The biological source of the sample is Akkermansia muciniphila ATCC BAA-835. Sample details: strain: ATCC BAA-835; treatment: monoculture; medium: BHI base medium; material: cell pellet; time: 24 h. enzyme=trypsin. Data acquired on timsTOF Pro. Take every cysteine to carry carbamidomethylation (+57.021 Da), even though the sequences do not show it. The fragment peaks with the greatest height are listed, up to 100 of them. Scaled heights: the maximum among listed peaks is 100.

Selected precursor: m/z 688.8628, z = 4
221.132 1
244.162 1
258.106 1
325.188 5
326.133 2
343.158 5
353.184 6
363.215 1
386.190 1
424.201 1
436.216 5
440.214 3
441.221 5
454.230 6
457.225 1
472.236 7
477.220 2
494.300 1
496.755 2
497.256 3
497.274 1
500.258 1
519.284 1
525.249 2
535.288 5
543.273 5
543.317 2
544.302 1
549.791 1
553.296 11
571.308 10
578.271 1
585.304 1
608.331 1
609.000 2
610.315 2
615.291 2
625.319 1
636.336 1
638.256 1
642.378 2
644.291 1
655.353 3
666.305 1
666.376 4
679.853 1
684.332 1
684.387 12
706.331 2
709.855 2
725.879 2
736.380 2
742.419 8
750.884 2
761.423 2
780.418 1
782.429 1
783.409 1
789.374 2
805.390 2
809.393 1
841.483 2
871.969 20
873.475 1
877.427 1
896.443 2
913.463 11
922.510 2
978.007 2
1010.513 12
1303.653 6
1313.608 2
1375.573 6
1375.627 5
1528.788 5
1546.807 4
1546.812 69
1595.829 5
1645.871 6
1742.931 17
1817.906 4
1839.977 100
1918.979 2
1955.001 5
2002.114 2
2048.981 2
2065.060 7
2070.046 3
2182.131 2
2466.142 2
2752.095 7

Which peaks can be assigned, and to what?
[(1839.977, "y17"), (1546.812, "y14"), (871.969, "y16²⁺"), (1742.931, "y16"), (1010.513, "b10"), (684.387, "b7"), (553.296, "b6-H2O"), (913.463, "b9"), (571.308, "b6"), (742.419, "y6"), (472.236, "b5"), (454.230, "b5-H2O"), (353.184, "b4-H2O"), (1645.871, "y15"), (1303.653, "b25²⁺"), (325.188, "int. VPGA"), (1528.788, "y14-H2O"), (1955.001, "y18"), (343.158, "int. LND"), (666.376, "b7-H2O"), (440.214, "int. LNDP"), (2182.131, "y20"), (841.483, "y7"), (477.220, "int. PGAHN"), (896.443, "b9-NH3"), (978.007, "y18²⁺"), (780.418, "b8-H2O"), (244.162, "y2"), (363.215, "y3-H2O"), (258.106, "b3"), (494.300, "y4")]

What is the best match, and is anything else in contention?
EAGLTVLNDPPVPGAHNTQVTFLHPK
Confidence: firm, 99%
Could also be: n/a